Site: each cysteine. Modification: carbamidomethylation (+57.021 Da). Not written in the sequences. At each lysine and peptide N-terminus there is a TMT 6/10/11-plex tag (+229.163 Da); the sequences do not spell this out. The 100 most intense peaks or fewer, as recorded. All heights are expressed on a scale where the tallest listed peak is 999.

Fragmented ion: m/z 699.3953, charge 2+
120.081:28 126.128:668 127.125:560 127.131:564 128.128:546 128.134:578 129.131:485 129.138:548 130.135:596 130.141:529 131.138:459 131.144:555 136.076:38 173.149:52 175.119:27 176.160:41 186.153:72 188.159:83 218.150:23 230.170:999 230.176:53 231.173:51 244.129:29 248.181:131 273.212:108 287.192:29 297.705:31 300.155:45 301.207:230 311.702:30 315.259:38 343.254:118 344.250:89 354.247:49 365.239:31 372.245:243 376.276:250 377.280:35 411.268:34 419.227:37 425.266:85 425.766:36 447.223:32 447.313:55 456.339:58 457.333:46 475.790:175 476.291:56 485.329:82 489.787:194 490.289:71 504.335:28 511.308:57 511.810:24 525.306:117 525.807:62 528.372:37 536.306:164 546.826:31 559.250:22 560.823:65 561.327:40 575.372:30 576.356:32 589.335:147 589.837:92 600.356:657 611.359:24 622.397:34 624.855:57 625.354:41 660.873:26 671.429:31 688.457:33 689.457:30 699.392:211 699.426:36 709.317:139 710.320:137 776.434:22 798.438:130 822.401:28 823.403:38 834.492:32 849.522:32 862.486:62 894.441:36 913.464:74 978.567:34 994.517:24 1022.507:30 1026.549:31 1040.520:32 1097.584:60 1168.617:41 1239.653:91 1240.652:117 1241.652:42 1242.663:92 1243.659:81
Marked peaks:
- y1, 376.28
- y2, 536.31
- y4, 798.44
- y5, 913.46
- y6, 1026.55
- y7, 1097.58
- b1, 301.21
- b2, 372.25
- b3, 485.33
- b4, 600.36
- b6, 862.49
- a1, 273.21
- a2, 344.25
- a3, 457.33
- a6, 834.49
- prec^2, 699.39
- internal ALD, 300.16
- immonium Y, 136.08
- intact tag, 230.17
- reporter, 126.13
- reporter, 127.13
- reporter, 127.13
- reporter, 128.13
- reporter, 128.13
- reporter, 129.13
- reporter, 129.14
- reporter, 130.14
- reporter, 130.14
- reporter, 131.14
- reporter, 131.14
- intact tag+i, 231.17
- y1+i, 377.28
Best hit: AALDVYCK (prob. 0.99)
PTMs: only the fixed ones
Monoisotopic mass: 1396.7790 Da
Explained intensity: 72%
Bond coverage: 6 of 7
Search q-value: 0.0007
Likely also present: GCFDLAQK (2+, m/z 698.89): b2 447.22, y2 504.34, y3 575.37, y4 688.46, b4 709.32, b5 822.40

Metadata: This one is from Rattus norvegicus. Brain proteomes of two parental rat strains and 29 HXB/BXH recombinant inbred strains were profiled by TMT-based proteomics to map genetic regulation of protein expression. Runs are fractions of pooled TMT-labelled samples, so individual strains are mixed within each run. Sample conditions: material: whole brain. Proteins were subjected to digestion with trypsin. Instrument: Orbitrap Fusion (fragmentation by HCD).